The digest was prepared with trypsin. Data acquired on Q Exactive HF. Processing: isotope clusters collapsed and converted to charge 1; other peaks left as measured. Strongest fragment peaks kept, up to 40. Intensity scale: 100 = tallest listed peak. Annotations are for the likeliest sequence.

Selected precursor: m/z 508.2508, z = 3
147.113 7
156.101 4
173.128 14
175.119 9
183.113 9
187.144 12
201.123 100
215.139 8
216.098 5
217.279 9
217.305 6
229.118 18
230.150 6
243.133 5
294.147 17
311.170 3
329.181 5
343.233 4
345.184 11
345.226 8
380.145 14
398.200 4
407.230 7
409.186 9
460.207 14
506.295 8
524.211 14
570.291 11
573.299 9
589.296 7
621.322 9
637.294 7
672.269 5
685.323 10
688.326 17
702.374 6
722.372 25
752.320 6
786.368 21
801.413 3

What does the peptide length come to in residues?
The peptide has 13 residues.

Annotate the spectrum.
175.119 [y1 +R] | 409.186 [y3 +SM[+15.9949]] | 524.211 [y4 +D] | 637.294 [y5 +L] | 752.320 [y6 +D] | 201.123 [b2 +TV] | 329.181 [b3 +Q] | 345.184 [y3-CH4SO] | 573.299 [y5-CH4SO] | 688.326 [y6-CH4SO] | 801.413 [y7-CH4SO] | 183.113 [b2-H2O] | 311.170 [b3-H2O] | 398.200 [b4-H2O] | 173.128 [a2]

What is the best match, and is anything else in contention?
1. TVQSLEIDLDSM[+15.9949]R (99%)